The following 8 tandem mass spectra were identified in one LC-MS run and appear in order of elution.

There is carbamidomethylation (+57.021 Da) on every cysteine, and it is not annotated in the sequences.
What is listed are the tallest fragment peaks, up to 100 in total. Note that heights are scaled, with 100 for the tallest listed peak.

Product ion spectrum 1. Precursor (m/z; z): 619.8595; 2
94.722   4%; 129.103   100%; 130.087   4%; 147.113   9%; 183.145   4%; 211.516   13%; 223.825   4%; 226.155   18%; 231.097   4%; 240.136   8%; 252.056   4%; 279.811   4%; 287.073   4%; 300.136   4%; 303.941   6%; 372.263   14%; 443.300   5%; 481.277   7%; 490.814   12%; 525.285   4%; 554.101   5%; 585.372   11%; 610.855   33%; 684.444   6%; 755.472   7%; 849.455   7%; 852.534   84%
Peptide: EEKPAVAAAPKK (almost certain)
Bond coverage: 8 of 11
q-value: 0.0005
Protein: Alpha-crystallin B chain (Cryab, P23927)
What each peak is:
m/z 129.103: y1-H2O
m/z 852.534: y9
m/z 610.855: precursor-H2O^2
m/z 226.155: int(KP)
m/z 372.263: y3
m/z 490.814: y10^2
m/z 585.372: y6
m/z 147.113: y1
m/z 240.136: int(AAP)
m/z 849.455: b9-H2O
m/z 755.472: y8
m/z 481.277: int(PAVAAA)
m/z 684.444: y7
m/z 443.300: y4
m/z 231.097: a2
m/z 130.087: y1-NH3

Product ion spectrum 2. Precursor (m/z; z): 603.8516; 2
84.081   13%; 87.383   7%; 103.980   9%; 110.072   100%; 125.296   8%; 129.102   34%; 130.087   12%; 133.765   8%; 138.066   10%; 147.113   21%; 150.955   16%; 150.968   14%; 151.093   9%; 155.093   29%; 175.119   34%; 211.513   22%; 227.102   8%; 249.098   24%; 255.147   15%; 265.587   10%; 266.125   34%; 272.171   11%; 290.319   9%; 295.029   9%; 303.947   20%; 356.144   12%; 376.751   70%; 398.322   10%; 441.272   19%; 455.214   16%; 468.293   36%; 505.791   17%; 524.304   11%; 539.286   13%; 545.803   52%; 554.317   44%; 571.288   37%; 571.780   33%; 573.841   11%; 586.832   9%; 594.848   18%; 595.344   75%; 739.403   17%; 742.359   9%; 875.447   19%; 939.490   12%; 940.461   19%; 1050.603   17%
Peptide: VPEEKRPVPR (almost certain)
Bond coverage: 7 of 9
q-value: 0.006
Protein: Titin (Ttn, A2ASS6)
What each peak is:
m/z 595.344: precursor-NH3^2
m/z 376.751: y6^2
m/z 545.803: y9-NH3^2
m/z 554.317: y9^2
m/z 468.293: y4
m/z 175.119: y1
m/z 441.272: y7^2
m/z 594.848: precursor-H2O^2
m/z 739.403: b6
m/z 505.791: y8^2
m/z 455.214: b4
m/z 255.147: y2-NH3
m/z 84.081: immonium K-NH3
m/z 356.144: int(PEE)
m/z 272.171: y2

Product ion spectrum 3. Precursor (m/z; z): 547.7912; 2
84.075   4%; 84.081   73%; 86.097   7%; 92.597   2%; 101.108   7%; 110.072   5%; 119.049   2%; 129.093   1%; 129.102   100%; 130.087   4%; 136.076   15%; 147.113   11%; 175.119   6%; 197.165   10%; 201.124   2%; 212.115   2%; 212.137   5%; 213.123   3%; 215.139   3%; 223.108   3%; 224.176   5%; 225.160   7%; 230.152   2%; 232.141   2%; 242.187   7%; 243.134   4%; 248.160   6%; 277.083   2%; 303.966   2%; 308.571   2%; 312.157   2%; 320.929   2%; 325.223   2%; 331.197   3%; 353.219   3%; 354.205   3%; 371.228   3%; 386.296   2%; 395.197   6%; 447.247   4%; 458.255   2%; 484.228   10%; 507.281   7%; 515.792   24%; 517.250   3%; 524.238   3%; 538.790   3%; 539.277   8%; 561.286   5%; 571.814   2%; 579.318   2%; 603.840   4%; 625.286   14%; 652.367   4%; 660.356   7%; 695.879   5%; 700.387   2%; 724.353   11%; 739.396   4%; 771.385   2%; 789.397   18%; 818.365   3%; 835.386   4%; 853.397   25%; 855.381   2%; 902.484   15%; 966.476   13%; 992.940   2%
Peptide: KLEVTEM[Oxidation]TK (almost certain)
Bond coverage: 8 of 8
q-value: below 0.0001
Protein: Titin (Ttn, A2ASS6)
What each peak is:
m/z 129.102: y1-H2O
m/z 84.081: immonium K-NH3
m/z 853.397: y7
m/z 515.792: precursor-CH4SO^2
m/z 789.397: y7-CH4SO
m/z 902.484: y8-CH4SO
m/z 625.286: y5
m/z 966.476: y8
m/z 724.353: y6
m/z 147.113: y1
m/z 539.277: precursor-NH3^2
m/z 86.097: immonium L/I
m/z 660.356: y6-CH4SO
m/z 242.187: b2
m/z 101.108: a1
m/z 225.160: b2-NH3
m/z 395.197: y3
m/z 248.160: y2
m/z 561.286: y5-CH4SO
m/z 224.176: b2-H2O
m/z 130.087: y1-NH3
m/z 835.386: y7-H2O
m/z 524.238: y4
m/z 371.228: b3
m/z 331.197: y3-CH4SO
m/z 353.219: b3-H2O
m/z 354.205: b3-NH3
m/z 538.790: precursor-H2O^2
m/z 700.387: b6
m/z 230.152: y2-H2O

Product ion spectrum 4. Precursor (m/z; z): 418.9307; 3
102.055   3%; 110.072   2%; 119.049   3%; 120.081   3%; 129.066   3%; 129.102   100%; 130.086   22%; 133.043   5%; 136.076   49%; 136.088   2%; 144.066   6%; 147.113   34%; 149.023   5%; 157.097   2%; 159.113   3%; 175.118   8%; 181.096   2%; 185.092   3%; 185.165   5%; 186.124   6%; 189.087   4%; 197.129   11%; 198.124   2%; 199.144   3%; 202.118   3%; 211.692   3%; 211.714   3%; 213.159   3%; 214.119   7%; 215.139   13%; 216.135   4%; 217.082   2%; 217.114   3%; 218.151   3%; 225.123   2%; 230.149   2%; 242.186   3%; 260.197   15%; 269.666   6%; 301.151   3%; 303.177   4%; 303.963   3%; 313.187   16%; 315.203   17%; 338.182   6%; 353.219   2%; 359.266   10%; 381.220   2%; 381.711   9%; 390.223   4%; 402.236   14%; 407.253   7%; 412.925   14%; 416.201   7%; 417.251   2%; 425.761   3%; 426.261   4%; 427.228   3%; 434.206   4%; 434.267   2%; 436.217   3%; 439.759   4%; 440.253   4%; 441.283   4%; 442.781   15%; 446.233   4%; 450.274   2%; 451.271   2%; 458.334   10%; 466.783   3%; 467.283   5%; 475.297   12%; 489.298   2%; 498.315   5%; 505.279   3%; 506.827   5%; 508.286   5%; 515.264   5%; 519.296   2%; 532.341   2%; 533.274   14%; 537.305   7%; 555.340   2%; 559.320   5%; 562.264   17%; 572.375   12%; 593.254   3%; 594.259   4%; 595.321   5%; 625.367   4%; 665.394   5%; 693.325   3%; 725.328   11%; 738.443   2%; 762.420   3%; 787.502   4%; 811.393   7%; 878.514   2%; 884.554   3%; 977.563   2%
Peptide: EIKPSKNVVIK (almost certain)
Bond coverage: 8 of 10
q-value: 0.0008
Protein: Titin (Ttn, A2ASS6)
What each peak is:
m/z 129.102: y1-H2O
m/z 147.113: y1
m/z 130.086: y1-NH3
m/z 313.187: int(KPS)
m/z 260.197: y2
m/z 442.781: y8^2
m/z 412.925: precursor-H2O^3
m/z 215.139: a2
m/z 572.375: y5
m/z 359.266: y3
m/z 458.334: y4
m/z 537.305: b5-H2O
m/z 506.827: y9^2
m/z 665.394: b6-H2O
m/z 498.315: y9-NH3^2
m/z 441.283: int(KPSK)
m/z 390.223: b7-H2O^2
m/z 439.759: b8-H2O^2
m/z 440.253: b8-NH3^2
m/z 625.367: int(PSKNVV)
m/z 787.502: y7
m/z 884.554: y8
m/z 102.055: a1
m/z 427.228: int(PSKN)
m/z 242.186: y2-H2O
m/z 878.514: b8-H2O
m/z 489.298: b9-H2O^2
m/z 434.267: y8-NH3^2
m/z 450.274: b4-H2O
m/z 353.219: b3-H2O
m/z 225.123: b2-H2O
Probably mixed in: KSMSVYCSPAK, 3+, precursor 419.87. Ions: b2 216.135, y2 218.151, y3 315.203, y4 402.236, b4 434.206, b5 533.274, y5 562.264, y6 725.328

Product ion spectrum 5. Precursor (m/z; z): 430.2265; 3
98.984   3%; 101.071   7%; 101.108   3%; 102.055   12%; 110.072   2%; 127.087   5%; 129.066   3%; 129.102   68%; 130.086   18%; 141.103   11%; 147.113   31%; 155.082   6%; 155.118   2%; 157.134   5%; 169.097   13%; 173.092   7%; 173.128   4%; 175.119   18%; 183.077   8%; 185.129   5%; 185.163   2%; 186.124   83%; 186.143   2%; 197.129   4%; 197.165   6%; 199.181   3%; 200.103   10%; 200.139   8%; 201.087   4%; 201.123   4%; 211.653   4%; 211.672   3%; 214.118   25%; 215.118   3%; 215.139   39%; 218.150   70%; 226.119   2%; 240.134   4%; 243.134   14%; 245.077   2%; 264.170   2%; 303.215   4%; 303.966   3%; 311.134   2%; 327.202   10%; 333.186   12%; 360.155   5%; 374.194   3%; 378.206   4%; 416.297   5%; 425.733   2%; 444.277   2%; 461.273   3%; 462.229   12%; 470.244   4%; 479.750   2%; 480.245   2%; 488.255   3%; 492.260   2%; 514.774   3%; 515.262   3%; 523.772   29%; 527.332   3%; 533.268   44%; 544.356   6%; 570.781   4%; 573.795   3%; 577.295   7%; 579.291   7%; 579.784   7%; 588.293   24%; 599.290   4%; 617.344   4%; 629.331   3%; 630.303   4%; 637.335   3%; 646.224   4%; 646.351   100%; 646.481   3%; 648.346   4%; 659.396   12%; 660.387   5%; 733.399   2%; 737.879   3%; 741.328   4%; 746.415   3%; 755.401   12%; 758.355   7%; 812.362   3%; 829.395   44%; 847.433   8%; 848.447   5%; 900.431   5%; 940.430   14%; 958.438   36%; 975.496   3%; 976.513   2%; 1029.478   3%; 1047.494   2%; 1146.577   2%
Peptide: IEAQNRPFDAK (almost certain)
Bond coverage: 9 of 10
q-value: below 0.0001
Protein: Myosin-2 (Myh2, G3UW82)
What each peak is:
m/z 218.150: y2
m/z 129.102: y1-H2O
m/z 215.139: a2
m/z 147.113: y1
m/z 523.772: y9^2
m/z 588.293: y10^2
m/z 130.086: y1-NH3
m/z 243.134: b2
m/z 102.055: immonium E
m/z 847.433: y7
m/z 200.139: y2-H2O
m/z 579.784: y10-NH3^2
m/z 579.291: y10-H2O^2
m/z 577.295: y5
m/z 101.071: immonium Q
m/z 360.155: int(PFD)
m/z 201.123: y2-NH3
m/z 470.244: int(AQNR)
m/z 488.255: y8^2
m/z 101.108: immonium K
m/z 975.496: y8
m/z 515.262: y9-NH3^2
m/z 480.245: y4
m/z 733.399: y6

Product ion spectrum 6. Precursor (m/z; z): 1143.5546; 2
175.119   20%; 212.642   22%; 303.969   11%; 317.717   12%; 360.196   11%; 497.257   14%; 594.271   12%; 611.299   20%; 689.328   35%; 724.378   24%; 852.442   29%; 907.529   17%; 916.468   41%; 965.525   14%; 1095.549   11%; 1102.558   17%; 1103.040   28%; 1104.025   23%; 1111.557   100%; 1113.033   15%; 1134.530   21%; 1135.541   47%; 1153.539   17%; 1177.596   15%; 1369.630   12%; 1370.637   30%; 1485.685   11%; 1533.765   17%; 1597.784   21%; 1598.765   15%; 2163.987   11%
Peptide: KKMEGDLNEM[Oxidation]EIQLNHANR (almost certain)
Bond coverage: 9 of 18
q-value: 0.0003
What each peak is:
m/z 1111.557: precursor-CH4SO^2
m/z 916.468: b8
m/z 689.328: b6
m/z 1370.637: y11
m/z 852.442: y7
m/z 724.378: y6
m/z 1597.784: y13
m/z 1134.530: precursor-H2O^2
m/z 175.119: y1
m/z 611.299: y5
m/z 1533.765: y13-CH4SO
m/z 497.257: y4
m/z 965.525: y8
m/z 594.271: y5-NH3
m/z 360.196: y3

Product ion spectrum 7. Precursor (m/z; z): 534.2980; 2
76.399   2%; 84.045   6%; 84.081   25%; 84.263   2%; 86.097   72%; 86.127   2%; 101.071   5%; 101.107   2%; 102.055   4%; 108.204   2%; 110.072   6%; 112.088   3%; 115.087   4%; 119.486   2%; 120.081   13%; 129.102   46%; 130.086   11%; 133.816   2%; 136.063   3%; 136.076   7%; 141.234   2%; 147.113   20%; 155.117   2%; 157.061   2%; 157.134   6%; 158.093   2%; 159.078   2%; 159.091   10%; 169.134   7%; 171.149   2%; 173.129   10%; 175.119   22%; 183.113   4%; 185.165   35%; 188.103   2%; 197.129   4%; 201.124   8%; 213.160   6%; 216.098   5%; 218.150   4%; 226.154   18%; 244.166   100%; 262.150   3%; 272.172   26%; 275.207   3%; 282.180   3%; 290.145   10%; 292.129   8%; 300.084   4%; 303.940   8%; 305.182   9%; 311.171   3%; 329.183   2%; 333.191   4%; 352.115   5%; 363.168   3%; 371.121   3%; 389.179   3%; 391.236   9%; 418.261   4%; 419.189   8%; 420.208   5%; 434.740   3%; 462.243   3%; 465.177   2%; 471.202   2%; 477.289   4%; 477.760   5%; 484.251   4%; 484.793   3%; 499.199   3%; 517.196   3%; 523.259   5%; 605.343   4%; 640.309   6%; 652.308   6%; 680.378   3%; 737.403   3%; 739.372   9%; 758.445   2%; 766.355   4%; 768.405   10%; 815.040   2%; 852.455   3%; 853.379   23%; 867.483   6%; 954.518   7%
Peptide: LSVYQAMKK (almost certain)
Bond coverage: 7 of 8
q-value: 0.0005
Protein: Plectin (Plec, Q9QXS1)
What each peak is:
m/z 86.097: immonium L/I
m/z 129.102: y1-H2O
m/z 84.081: immonium K-NH3
m/z 147.113: y1
m/z 130.086: y1-NH3
m/z 768.405: y6
m/z 173.129: a2
m/z 201.124: b2
m/z 136.076: immonium Y
m/z 954.518: y8
m/z 867.483: y7
m/z 84.045: immonium Q-NH3
m/z 477.760: y8^2
m/z 101.071: immonium Q
m/z 183.113: b2-H2O
m/z 605.343: y5
m/z 477.289: y4
m/z 282.180: b3-H2O
m/z 275.207: y2
m/z 363.168: int(YQA)
m/z 101.107: immonium K

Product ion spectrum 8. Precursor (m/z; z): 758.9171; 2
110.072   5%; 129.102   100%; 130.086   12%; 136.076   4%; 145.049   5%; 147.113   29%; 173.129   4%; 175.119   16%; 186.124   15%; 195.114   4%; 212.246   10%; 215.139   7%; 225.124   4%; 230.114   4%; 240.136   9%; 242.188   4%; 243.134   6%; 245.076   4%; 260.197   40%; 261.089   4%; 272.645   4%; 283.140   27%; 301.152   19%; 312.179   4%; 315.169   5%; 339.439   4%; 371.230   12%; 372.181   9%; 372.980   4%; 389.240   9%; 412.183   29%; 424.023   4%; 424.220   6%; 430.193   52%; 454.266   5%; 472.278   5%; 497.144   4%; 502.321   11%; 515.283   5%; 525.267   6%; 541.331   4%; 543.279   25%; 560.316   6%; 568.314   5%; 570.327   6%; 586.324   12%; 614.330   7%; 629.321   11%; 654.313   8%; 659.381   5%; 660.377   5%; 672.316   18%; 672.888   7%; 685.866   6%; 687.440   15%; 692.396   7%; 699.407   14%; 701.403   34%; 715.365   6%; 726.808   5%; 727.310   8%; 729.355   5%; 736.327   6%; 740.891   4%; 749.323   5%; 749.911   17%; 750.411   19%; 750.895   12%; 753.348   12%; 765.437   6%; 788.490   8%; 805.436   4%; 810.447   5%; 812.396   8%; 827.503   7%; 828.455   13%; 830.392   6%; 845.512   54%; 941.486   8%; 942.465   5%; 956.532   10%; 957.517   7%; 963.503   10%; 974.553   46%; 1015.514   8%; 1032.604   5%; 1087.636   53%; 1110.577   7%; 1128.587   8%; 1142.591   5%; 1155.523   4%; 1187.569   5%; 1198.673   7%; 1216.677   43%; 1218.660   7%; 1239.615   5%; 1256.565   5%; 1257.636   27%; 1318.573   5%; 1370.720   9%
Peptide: DGKELEGTGKLEIK (almost certain)
Bond coverage: 12 of 13
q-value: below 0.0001
Protein: Titin (Ttn, A2ASS6)
What each peak is:
m/z 129.102: y1-H2O
m/z 845.512: y8
m/z 1087.636: y10
m/z 430.193: b4
m/z 974.553: y9
m/z 1216.677: y11
m/z 260.197: y2
m/z 701.403: y13^2
m/z 412.183: b4-H2O
m/z 147.113: y1
m/z 1257.636: b12
m/z 283.140: b3-H2O
m/z 543.279: b5
m/z 301.152: b3
m/z 750.411: precursor-NH3^2
m/z 672.316: b6
m/z 749.911: precursor-H2O^2
m/z 687.440: y6
m/z 186.124: int(GK)
m/z 371.230: y3-H2O
m/z 130.086: y1-NH3
m/z 629.321: b12^2
m/z 502.321: y4
m/z 956.532: y9-H2O
m/z 1370.720: b13
m/z 389.240: y3
m/z 1015.514: b10
m/z 788.490: y7
m/z 654.313: b6-H2O
m/z 1128.587: b11
m/z 215.139: int(EL-CO)
m/z 1198.673: y11-H2O
m/z 672.888: y12^2
m/z 957.517: y9-NH3
m/z 1110.577: b11-H2O
m/z 827.503: y8-H2O
m/z 692.396: y13-H2O^2
m/z 685.866: b13^2
m/z 243.134: int(EL)
m/z 830.392: b8
m/z 525.267: b5-H2O
m/z 515.283: a5
m/z 1239.615: b12-H2O
m/z 315.169: int(GKE)
m/z 225.124: int(EL-H2O)
m/z 242.188: y2-H2O

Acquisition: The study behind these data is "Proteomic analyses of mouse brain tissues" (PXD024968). Derived from Mus musculus. Digestion of the proteins employed trypsin. Instrument: Q Exactive HF; fragmentation: HCD.